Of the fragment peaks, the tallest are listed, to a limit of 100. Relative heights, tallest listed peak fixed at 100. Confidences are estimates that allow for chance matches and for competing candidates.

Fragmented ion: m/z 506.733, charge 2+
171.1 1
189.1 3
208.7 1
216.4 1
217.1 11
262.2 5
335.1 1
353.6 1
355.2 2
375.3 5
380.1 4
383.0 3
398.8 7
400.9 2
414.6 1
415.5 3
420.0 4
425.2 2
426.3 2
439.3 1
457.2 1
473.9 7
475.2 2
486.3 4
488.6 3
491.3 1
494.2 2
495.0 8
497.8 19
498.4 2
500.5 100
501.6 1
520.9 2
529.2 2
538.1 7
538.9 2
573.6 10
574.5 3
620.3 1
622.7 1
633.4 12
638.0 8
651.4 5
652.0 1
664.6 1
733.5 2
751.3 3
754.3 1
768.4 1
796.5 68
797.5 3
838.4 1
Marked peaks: a2 at 189.1 | b2 at 217.1 | y2 at 262.2 | y3 at 375.3 | b3 at 380.1 | y6²⁺ at 398.8 | y4-H2O at 486.3 | precursor-H2O²⁺ at 497.8 | y5 at 633.4 | b6 at 751.3 | y6 at 796.5 | y6 isotope at 797.5
Possible identities:
1. SEYEELSR	99%
Formula: C42H65N11O18
Bonds covered: 4 of 7
Neutral mass: 1011.451 Da
Order taken from the database: S1-E2, S7-R8

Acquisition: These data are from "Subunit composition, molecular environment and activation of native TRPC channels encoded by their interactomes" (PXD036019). Organisms in this study: Mus musculus and Rattus norvegicus. Sample conditions: material: brain plasma membrane-enriched fraction; genotype: wild type; extract: solubilised in ComplexioLyte CL-47. Digest: trypsin. The fragment scans are low resolution (about ±0.5 m/z).